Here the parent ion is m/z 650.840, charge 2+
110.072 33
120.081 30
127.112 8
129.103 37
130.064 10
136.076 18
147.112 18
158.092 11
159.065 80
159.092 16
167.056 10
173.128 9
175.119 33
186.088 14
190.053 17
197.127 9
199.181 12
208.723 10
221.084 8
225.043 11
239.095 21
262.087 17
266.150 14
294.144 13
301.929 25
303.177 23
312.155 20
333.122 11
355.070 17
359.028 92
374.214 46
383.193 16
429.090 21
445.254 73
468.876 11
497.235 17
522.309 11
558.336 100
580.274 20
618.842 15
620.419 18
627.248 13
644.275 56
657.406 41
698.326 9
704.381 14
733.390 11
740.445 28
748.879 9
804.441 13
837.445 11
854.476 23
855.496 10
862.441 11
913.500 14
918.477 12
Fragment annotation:
mz,ion
158.092,y1-NH3
175.119,y1
294.144,b3-H2O
303.177,y2
312.155,b3
333.122,internal-ANM(+15.99)
374.214,y3
383.193,b4
445.254,y4
497.235,b5
558.336,y5
580.274,b6-CH4SO
618.842,precursor-CH4SO++
627.248,b6-NH3
644.275,b6
657.406,y6
740.445,y7-CH4SO
804.441,y7
918.477,y8
Leading candidate: (-17.03)-QSLANM(+15.99)VLAAQR (prob. 0.99)
Monoisotopic mass: 1299.6605 Da; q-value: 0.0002; Neutral mass: 1299.665 Da

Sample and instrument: Digestion: trypsin. MS2 spectra: HCD, acquired on Q Exactive.